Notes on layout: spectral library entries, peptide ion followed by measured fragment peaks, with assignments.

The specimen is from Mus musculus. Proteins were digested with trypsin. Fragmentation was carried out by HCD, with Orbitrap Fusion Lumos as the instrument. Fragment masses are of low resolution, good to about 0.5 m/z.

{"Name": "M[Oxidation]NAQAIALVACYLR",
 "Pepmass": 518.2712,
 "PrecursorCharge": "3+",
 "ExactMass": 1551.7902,
 "moz": [136.08, 143.12, 147.12, 157.12, 159.06, 171.15, 173.13, 175.15, 183.18, 185.18, 201.19, 221.12, 262.10, 263.08, 271.19, 277.20, 288.25, 309.15, 314.27, 323.24, 333.16, 348.27, 358.54, 371.28, 397.12, 403.36, 405.18, 423.29, 451.29, 461.13, 489.41, 490.24, 500.24, 501.27, 504.33, 515.18, 532.24, 533.24, 536.28, 554.29, 555.26, 625.30, 626.32, 627.31, 645.31, 646.31, 681.78, 682.51, 688.15, 699.31, 700.30, 716.32, 717.35, 724.36, 725.37, 738.51, 824.41, 825.32, 829.42, 837.51, 838.57, 908.54, 909.53, 938.43],
 "y": [9, 5, 5, 7, 5, 7, 7, 18, 18, 14, 6, 5, 5, 5, 9, 5, 5, 8, 5, 7, 8, 5, 10, 5, 5, 5, 9, 12, 10, 14, 5, 5, 14, 7, 5, 7, 32, 7, 13, 30, 10, 100, 26, 5, 11, 5, 9, 8, 6, 14, 5, 26, 10, 51, 19, 7, 10, 10, 8, 16, 9, 14, 6, 5],
 "ann": ["Imm-Y", "", "", "y1-H2O", "", "", "", "y1", "", "", "", "", "b2", "", "y2-NH3", "", "y2", "", "", "", "b3", "", "", "", "", "", "", "", "y3", "b4", "", "", "b10^2+", "", "", "b5-NH3", "b5", "b5 iso1", "y4-H2O", "y4", "y4 iso1", "y5", "y5 iso1", "", "b6", "", "", "", "", "b7-NH3", "b7-NH3 iso1", "b7", "b7 iso1", "y6", "y6 iso1", "", "", "", "b8", "y7", "y7 iso1", "y8", "y8 iso1", ""]}
Confidence in the match: firm

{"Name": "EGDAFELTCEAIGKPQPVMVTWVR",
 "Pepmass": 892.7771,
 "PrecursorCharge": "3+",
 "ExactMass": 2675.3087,
 "moz": [175.15, 186.17, 187.16, 191.15, 226.13, 274.22, 277.16, 284.16, 302.17, 303.11, 304.11, 327.22, 334.22, 355.18, 373.10, 401.17, 402.12, 405.17, 457.14, 474.22, 475.15, 490.18, 502.19, 518.20, 520.15, 606.99, 631.31, 660.47, 671.17, 699.58, 721.74, 756.06, 791.55, 814.41, 907.70, 927.76, 928.59, 958.27, 959.14, 987.52, 988.55, 989.55, 1014.85, 1015.67, 1032.85, 1033.70, 1072.84, 1073.73, 1079.34, 1080.23, 1081.42, 1082.10, 1082.70, 1115.59, 1138.46, 1152.94, 1195.57, 1212.70, 1213.68, 1214.67, 1340.76, 1397.81, 1398.80, 1399.75],
 "y": [6, 17, 6, 5, 6, 9, 10, 27, 31, 8, 13, 11, 5, 17, 11, 10, 6, 20, 6, 11, 7, 6, 10, 11, 5, 8, 7, 6, 9, 11, 35, 7, 15, 8, 13, 7, 7, 27, 11, 38, 21, 5, 22, 8, 7, 5, 7, 10, 14, 8, 37, 37, 17, 8, 9, 13, 7, 100, 66, 21, 6, 23, 16, 7],
 "ann": ["y1", "", "", "", "", "y2", "", "b3-H2O", "b3", "", "", "", "", "b4-H2O", "b4", "", "", "", "", "", "", "", "b5-H2O", "", "b5", "y10^2+", "", "y5", "", "y12^2+", "", "y13^2+", "y6 or y14^2+", "", "y16^2+", "", "", "y17^2+", "", "y8", "y8 iso1", "", "y18^2+", "", "", "", "", "", "y19^2+", "", "", "", "", "y9", "a11", "y20^2+", "y10-NH3", "y10", "y10 iso1", "", "y11", "y12", "y12 iso1", ""]}
Confidence in the match: firm